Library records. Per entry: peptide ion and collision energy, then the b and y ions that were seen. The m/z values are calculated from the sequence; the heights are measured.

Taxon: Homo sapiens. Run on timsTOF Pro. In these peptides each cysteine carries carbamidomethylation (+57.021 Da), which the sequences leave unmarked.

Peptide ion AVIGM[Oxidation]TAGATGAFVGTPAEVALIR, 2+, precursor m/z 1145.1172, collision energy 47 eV
472.324(60) "y4" | 589.301(72) "b6" | 660.339(53) "b7" | 788.397(100) "b9" | 868.525(78) "y8" | 889.445(66) "b10" | 1026.594(88) "y10" | 1164.572(27) "b13" | 1263.640(48) "b14" | 1272.731(34) "y12" |
1343.768(52) "y13"

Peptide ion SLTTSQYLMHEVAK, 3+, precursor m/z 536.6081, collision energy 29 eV
446.261(37) "y4" | 583.320(100) "y5" | 653.827(41) "y11(2+)" | 714.360(40) "y6" | 827.444(61) "y7" | 990.508(57) "y8" | 1118.566(13) "y9" | 1205.598(57) "y10"

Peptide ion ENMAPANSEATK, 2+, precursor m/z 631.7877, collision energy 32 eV
244.093(76) "b2" | 375.133(67) "b3" | 535.272(41) "y5" | 649.315(100) "y6" | 720.352(65) "y7" | 817.405(76) "y8" | 888.442(48) "y9" | 1015.415(81) "b10"

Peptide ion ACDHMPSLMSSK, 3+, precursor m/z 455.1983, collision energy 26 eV
234.145(24) "y2" | 375.197(100) "y7(2+)" | 452.217(56) "y4" | 484.161(66) "b4" | 615.201(75) "b5" | 646.775(68) "y11(2+)" | 652.333(27) "y6" | 749.386(82) "y7" | 799.286(46) "b7" | 880.427(67) "y8"

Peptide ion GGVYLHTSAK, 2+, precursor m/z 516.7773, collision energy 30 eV
305.182(100) "y3" | 377.182(76) "b4" | 406.230(68) "y4" | 490.266(85) "b5" | 543.289(85) "y5" | 656.373(59) "y6" | 815.405(59) "b8" | 819.436(49) "y7" | 918.504(50) "y8"

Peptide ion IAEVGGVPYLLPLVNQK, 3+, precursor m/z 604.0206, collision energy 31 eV
349.713(80) "y6(2+)" | 488.283(64) "y4" | 601.367(29) "y5" | 626.351(40) "b7" | 698.420(42) "y6" | 699.411(48) "y13(2+)" | 811.504(100) "y7" | 886.467(25) "b9" | 999.551(35) "b10"

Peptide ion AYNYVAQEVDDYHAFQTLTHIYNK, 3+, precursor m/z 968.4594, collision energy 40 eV
261.156(46) "y2" | 349.151(51) "b3" | 388.208(68) "y6(2+)" | 424.219(72) "y3" | 512.214(80) "b4" | 537.303(77) "y4" | 611.282(86) "b5" | 674.362(58) "y5" | 775.410(35) "y6" | 939.421(26) "b8" |
989.541(32) "y8" | 1047.500(60) "y17(2+)" | 1111.529(25) "y18(2+)" | 1147.048(97) "y19(2+)" | 1196.582(84) "y20(2+)" | 1278.114(100) "y21(2+)" | 1335.135(70) "y22(2+)"

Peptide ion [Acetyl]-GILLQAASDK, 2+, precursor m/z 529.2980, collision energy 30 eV
619.305(34) "y6" | 638.387(24) "b6" | 732.389(67) "y7" | 845.473(100) "y8" | 911.483(4) "b9" | 958.557(13) "y9"